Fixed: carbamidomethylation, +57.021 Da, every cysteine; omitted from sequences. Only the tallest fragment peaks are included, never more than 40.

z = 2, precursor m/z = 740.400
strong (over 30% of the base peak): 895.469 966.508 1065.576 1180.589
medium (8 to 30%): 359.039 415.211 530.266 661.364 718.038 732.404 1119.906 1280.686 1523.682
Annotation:
966.508: y_8
1180.589: y_10
895.469: y_7
1065.576: y_9
661.364: y_5
732.404: y_6
415.211: b_4
Putative peptide: SLVDVAYAPFIER
Probability: 0.99
Chemical formula: C69H106N16O20; Calculated mass: 1478.7769 Da; Matched intensity: 79%; Bonds covered: 6 of 12; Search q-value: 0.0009; Observed mass: 1478.785 Da; Residues the ladder does not order: S1-V3, P9-R13

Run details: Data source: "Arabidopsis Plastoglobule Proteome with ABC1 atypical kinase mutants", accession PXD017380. Organism: Arabidopsis thaliana. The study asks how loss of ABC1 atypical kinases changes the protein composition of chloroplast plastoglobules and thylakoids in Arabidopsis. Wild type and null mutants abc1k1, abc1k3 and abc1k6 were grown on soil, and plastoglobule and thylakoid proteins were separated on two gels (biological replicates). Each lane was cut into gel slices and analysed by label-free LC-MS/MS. Recorded for this sample: strain: Col-0; time: 2.5 weeks growth; medium: soil, 16 hour photoperiod. The proteins were cleaved with trypsin. Data were collected on Q Exactive.